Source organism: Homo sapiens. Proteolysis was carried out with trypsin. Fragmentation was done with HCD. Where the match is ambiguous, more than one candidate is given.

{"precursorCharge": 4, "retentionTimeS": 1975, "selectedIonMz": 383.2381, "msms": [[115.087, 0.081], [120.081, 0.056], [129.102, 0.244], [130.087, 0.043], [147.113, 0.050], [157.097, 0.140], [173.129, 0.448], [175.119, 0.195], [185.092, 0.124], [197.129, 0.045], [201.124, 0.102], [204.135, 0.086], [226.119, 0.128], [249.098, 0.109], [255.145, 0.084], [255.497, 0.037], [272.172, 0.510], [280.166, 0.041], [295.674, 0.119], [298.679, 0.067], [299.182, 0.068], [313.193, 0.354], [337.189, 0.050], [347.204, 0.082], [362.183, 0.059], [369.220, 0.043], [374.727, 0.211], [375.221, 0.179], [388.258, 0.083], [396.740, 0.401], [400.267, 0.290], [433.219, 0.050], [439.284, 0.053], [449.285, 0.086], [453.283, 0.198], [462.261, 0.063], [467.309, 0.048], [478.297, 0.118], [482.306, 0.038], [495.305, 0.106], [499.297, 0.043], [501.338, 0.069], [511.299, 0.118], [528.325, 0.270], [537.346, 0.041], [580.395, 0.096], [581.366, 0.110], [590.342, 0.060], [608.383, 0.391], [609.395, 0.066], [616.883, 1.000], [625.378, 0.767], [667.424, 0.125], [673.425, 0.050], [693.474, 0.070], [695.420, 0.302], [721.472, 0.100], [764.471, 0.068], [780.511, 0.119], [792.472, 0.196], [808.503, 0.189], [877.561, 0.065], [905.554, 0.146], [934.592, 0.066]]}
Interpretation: PSLAARPVIPQKPR - 99%
Elemental formula: C69H120N22O17 | Calculated mass: 1528.9202 Da | Precursor mass error: +2.0 ppm | Matched intensity: 64% | Cleavages seen: 12 of 13 | Species: Homo sapiens | Observed mass: 1528.923 Da
Assigned peaks: y1 175.119, y2 272.172, y3 400.267, y4 528.325, y5 625.378, y5++ 313.193, y8 934.592, y10++ 581.366, y11++ 616.883, y12++ 673.425, y12+++ 449.285, y13+++ 478.297, b2 185.092, b6++ 298.679, b7++ 347.204, b8 792.472, b8++ 396.740, b9 905.554, b9++ 453.283, y2-NH3 255.145, y4-NH3 511.299, b3-H2O 280.166, a2 157.097, a9 877.561, int. SL-CO 173.129, int. PV 197.129, int. SL 201.124, int. PQ 226.119, int. AAR 299.182